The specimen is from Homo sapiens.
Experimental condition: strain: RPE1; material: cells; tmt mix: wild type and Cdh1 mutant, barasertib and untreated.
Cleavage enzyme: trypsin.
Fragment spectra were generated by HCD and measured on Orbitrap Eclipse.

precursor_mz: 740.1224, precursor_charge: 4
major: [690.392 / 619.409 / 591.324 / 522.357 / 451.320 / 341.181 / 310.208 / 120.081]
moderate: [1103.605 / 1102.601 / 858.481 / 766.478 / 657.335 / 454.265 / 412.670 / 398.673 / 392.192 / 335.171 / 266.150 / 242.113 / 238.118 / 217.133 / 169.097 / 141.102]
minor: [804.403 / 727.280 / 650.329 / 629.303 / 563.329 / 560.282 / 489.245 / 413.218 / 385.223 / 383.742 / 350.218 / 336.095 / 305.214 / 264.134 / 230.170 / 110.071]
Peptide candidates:
1. [+42.0106]-AQVLHVPAPFPGT[+79.9663]PGPAS[+79.9663]PPAFPAK[+304.2071]: 90%
Molecular formula: C127[13C]7H204N30[15N]2O39P2
Precursor mass error: -0.3 ppm
Matched intensity: 82%
Bond coverage: 11 of 24
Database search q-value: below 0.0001
Source protein: KN motif and ankyrin repeat domain-containing protein 2 (KANK2, Q63ZY3)
Protein's organism: Homo sapiens
Neutral mass: 2956.460 Da
Stretches of unproven order: A1-Q2, P7-A8, P9-F10, P11-A21
Marked peaks: imm(H) at 110.071, imm(F) at 120.081, int PA-CO at 141.102, int PA at 169.097, b2+ at 242.113, int PAP at 266.150, cleaved tag at 305.214, y3++ at 310.208, int PGT[+79.9663] at 336.095, b3+ at 341.181, int VLH at 350.218, y4++ at 383.742, b7-H2O++ at 385.223, int PAPF at 413.218, y1+ at 451.320, b4+ at 454.265, y2+ at 522.357, a5+ at 563.329, b5+ at 591.324, y3+ at 619.409, b6+ at 690.392, y4+ at 766.478, b8+ at 858.481, b10+ at 1102.601, b10+ 13C at 1103.605